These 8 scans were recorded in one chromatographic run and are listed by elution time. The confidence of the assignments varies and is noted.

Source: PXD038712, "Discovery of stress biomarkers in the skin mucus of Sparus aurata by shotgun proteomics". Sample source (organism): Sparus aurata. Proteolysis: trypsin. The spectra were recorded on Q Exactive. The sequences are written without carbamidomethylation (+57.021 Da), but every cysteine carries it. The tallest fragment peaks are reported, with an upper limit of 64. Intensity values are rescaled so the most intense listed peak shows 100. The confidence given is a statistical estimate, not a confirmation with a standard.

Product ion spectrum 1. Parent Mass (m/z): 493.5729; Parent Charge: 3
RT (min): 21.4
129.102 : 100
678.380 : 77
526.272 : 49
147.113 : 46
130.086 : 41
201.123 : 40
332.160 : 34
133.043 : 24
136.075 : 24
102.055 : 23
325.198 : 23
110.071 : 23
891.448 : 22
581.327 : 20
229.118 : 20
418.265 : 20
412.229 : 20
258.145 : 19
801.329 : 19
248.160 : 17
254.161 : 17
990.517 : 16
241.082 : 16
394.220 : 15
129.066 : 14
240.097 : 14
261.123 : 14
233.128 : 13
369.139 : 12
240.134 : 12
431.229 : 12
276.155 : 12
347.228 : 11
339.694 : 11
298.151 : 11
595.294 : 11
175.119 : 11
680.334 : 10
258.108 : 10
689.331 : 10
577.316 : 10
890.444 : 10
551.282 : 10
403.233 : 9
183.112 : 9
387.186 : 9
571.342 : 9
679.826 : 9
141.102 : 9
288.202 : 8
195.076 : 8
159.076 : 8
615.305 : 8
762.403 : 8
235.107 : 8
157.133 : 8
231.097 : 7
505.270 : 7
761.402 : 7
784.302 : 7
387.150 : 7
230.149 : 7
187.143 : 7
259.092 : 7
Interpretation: RPASNCDPYAVTK
Confidence: 0.99
Interpreted peaks:
129.102 y1-H2O
678.380 y6
526.272 b5
147.113 y1
130.086 y1-NH3
201.123 y4-NH3^2
332.160 int(PYA)
133.043 C(cam) immonium
136.075 Y immonium
325.198 b3
581.327 y5
418.265 y4
412.229 b4
801.329 b7
248.160 y2
254.161 b2
394.220 b4-H2O
261.123 int(PY)
233.128 int(PY-CO)
431.229 int(PYAV)
347.228 y3
339.694 y6^2
159.076 int(AS)
235.107 int(YA)
784.302 b7-NH3
230.149 y2-H2O

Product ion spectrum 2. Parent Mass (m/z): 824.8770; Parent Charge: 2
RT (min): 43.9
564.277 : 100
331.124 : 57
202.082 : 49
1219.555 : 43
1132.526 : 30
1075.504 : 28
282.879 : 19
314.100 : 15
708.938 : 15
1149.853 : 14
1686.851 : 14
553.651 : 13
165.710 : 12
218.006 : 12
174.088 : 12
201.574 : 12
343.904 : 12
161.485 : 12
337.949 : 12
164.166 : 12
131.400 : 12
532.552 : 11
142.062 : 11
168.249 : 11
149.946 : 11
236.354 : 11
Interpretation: NSEVSGPVEADPEYR
Confidence: 0.90
Interpreted peaks:
564.277 y4
331.124 b3
202.082 b2
1219.555 y11
1132.526 y10
1075.504 y9
314.100 b3-NH3
174.088 a2

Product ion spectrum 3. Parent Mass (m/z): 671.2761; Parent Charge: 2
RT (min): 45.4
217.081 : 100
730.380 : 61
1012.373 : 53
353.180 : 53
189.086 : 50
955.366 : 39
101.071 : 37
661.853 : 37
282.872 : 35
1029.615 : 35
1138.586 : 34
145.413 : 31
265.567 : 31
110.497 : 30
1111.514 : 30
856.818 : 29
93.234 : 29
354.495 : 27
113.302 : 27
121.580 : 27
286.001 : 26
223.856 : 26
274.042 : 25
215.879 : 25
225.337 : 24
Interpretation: SEIGPEDCCFK
Confidence: 0.90
Interpreted peaks:
217.081 b2
1012.373 y8
189.086 a2
955.366 y7

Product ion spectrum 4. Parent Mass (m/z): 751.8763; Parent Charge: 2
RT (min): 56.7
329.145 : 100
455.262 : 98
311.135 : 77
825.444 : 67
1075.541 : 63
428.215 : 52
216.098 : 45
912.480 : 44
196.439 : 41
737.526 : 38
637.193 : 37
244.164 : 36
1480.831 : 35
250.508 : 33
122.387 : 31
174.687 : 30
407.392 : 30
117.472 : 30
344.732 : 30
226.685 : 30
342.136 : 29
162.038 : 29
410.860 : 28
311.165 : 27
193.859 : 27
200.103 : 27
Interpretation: (+42.01)-ASQVYSPTTAPNPK
Confidence: 0.90
Interpreted peaks:
329.145 b3
455.262 y4
311.135 b3-H2O
825.444 y8
1075.541 y10
428.215 b4
216.098 int(SQ)
912.480 y9
244.164 y2

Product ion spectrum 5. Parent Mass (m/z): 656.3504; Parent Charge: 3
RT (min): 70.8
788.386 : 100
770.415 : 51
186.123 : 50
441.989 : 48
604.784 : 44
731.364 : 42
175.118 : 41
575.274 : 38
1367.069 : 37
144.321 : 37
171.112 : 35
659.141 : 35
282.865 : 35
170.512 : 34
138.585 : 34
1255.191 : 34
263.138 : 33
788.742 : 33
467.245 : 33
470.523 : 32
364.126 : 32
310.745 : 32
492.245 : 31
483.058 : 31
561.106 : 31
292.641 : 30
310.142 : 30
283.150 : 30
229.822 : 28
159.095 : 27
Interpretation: YVIHTVGPIAQGGVGDVER
Confidence: 0.90
Interpreted peaks:
788.386 y8
770.415 b7
731.364 y7
175.118 y1
575.274 y5
263.138 b2

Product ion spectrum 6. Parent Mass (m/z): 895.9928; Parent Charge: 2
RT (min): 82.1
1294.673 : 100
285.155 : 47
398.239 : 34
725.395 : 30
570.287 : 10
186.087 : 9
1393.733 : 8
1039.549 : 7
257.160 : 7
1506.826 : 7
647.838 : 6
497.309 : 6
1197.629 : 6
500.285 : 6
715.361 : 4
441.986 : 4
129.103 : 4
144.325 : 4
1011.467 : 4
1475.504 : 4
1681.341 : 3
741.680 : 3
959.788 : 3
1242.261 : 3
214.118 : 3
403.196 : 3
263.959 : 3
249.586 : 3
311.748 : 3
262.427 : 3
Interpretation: NAVLVPSAGSGIPGAPVER
Confidence: 0.90
Interpreted peaks:
1294.673 y14
285.155 b3
398.239 b4
725.395 y7
186.087 b2
1393.733 y15
1039.549 y11
257.160 a3
1506.826 y16
647.838 y14^2
497.309 b5
1197.629 y13
500.285 y4

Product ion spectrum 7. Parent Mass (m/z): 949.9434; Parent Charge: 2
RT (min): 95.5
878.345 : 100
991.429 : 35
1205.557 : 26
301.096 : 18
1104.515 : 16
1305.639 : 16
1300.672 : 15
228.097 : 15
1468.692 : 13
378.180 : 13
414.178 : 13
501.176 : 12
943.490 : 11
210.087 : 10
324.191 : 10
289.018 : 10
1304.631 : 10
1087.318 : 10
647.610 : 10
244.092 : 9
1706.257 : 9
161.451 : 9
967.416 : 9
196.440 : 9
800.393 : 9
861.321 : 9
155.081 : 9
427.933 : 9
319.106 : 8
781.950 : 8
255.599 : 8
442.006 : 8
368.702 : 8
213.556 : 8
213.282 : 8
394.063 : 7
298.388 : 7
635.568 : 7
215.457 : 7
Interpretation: GCTIYVTLLPCNECAK
Confidence: 0.90
Interpreted peaks:
878.345 y7
991.429 y8
1205.557 y10
301.096 b3-H2O
1104.515 y9
1305.639 y11 M+1
378.180 y3
414.178 b4-H2O
501.176 int(PCNE)
1304.631 y11
244.092 int(NE)
861.321 y7-NH3
319.106 b3

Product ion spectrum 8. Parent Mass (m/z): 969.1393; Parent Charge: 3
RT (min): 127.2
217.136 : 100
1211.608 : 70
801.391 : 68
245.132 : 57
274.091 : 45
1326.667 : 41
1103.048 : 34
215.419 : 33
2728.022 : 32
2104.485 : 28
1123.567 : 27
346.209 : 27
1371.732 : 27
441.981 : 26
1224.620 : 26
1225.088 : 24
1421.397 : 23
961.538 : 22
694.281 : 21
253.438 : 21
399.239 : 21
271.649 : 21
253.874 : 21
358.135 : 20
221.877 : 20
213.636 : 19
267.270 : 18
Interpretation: LMVDGNAIAVYQCMKPAEIPWGDAGAK
Confidence: 0.60
Interpreted peaks:
217.136 a2
1211.608 y12
801.391 y8
245.132 b2
1103.048 y20^2
346.209 y4
358.135 int(DGNA)